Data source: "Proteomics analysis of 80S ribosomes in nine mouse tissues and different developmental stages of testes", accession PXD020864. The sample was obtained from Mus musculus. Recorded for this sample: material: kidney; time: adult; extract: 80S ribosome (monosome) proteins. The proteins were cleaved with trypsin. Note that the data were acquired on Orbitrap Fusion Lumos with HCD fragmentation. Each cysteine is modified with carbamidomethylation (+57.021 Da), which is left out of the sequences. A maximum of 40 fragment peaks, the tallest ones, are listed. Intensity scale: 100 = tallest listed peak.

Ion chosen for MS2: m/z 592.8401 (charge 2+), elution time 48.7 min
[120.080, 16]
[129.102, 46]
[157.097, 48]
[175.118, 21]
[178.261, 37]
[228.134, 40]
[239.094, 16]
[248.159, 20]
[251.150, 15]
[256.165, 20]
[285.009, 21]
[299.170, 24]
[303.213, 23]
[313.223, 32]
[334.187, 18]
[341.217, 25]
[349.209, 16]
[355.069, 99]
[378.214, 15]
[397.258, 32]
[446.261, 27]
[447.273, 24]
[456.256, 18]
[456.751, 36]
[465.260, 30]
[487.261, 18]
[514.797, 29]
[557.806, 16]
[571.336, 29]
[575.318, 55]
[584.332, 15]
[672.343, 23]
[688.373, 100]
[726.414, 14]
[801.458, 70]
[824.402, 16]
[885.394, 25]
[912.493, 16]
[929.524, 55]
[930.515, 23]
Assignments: {"175.12": "y_1 +R", "303.21": "y_2 +K", "688.37": "y_6", "801.46": "y_7 +L", "929.52": "y_8 +Q", "465.26": "y_8++", "514.80": "y_9++ +V", "157.10": "b_1 +[Carbamyl]-L", "256.17": "b_2 +V", "912.49": "y_8-NH3", "456.26": "y_8-H2O++", "456.75": "y_8-NH3++", "129.10": "a_1", "584.33": "precursor-NH3++", "228.13": "VQ internal", "299.17": "QLG internal", "341.22": "VQL internal"}
Top hit: [Carbamyl]-LVQLGQAEKR
Assignment confidence: 0.85
Runners-up: none of these (0.15)
Chemical formula: C50H89N17O16 | Theoretical neutral mass: 1183.6673 Da | Error: -1.4 ppm | Matched intensity: 50% | Bond coverage: 6 of 9 | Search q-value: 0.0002 | From protein: Ubiquinone biosynthesis protein COQ9, mitochondrial (Coq9, Q8K1Z0) | Protein positions: 162-171 | Measured neutral mass: 1183.666 Da | Stretches of unproven order: G5-E8